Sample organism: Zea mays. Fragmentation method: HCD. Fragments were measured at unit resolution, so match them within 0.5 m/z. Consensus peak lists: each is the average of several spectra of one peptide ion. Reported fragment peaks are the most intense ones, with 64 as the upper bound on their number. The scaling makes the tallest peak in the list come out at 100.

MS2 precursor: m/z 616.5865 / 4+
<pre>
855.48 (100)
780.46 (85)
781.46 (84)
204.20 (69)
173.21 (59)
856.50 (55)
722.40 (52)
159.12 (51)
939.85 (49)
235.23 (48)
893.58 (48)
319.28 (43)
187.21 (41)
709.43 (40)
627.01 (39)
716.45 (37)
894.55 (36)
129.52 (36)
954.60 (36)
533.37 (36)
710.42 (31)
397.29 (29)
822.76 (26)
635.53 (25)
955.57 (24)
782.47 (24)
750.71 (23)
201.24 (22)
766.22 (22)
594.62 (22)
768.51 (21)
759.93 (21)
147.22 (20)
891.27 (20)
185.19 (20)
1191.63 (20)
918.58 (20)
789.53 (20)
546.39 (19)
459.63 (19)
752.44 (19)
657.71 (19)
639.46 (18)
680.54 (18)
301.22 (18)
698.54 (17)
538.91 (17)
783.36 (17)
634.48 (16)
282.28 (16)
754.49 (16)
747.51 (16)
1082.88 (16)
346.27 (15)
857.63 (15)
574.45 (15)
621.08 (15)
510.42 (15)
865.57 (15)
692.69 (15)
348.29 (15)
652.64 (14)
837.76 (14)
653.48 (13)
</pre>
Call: VSIATNPHILLIDSAHTFTLN(deam)GK, high
PTMs: deamidation on N21 | Monoisotopic mass: 2462.3169 Da | Explained intensity: 43%
Annotated peaks:
y1	147.22
y2	204.20
y3	319.28
y5	533.37
y6	680.54
y7	781.46
y8	918.58
y10++	538.91
y11	1191.63
y13++	709.43
y14++	766.22
y15++	822.76
y16++	891.27
y16+++	594.62
y17++	939.85
y17+++	627.01
y19+++	698.54
y20++	1082.88
y20+++	722.40
y21+++	759.93
b2	187.21
y3-H2O	301.22
b3-H2O	282.28
a2	159.12
y7 M+1	782.47